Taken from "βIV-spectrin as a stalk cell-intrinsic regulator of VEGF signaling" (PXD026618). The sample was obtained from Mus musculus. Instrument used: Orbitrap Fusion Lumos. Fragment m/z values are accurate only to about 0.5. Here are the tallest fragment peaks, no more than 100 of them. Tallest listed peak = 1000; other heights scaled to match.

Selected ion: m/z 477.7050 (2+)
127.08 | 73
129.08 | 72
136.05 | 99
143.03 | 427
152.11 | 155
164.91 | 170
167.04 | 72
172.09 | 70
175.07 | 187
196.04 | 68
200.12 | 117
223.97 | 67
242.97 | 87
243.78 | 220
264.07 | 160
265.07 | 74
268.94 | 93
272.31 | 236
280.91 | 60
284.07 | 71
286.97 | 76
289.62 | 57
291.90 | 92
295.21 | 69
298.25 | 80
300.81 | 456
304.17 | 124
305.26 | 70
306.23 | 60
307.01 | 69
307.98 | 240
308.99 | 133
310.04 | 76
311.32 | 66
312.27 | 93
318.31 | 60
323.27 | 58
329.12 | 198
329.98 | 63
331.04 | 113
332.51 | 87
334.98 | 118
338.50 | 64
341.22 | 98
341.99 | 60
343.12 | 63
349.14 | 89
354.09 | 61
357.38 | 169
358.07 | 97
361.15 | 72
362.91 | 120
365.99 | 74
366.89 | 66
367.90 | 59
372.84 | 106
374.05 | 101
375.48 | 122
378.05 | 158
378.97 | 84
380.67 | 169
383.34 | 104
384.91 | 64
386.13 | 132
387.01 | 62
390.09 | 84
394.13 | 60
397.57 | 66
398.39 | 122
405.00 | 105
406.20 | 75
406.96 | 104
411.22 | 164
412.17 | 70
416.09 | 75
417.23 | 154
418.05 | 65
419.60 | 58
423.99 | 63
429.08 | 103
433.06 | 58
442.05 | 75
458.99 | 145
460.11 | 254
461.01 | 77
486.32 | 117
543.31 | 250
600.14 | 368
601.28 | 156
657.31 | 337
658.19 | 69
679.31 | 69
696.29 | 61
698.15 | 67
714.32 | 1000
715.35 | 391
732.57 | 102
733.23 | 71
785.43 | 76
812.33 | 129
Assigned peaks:
y1: 175.07
y2: 304.17
y3: 417.23
y8: 812.33
b2: 143.03
b3: 200.12
y4-H3PO4: 486.32
y5-H3PO4: 543.31
y6-H3PO4: 600.14
y6-H3PO4^2: 300.81
y7-H3PO4: 657.31
y8-H3PO4: 714.32
y9-H3PO4: 785.43
a3: 172.09
y6-H3PO4 iso1: 601.28
y7-H3PO4 iso1: 658.19
y8-H3PO4 iso1: 715.35
Best match: AAGGGGS[Phospho]LER, almost certain, 99%
PTMs: phosphorylation on S7
Precursor mass error: -1.4 ppm
Cleavages seen: 5 of 9
Measured neutral mass: 953.395 Da
Order taken from the database: G4-S7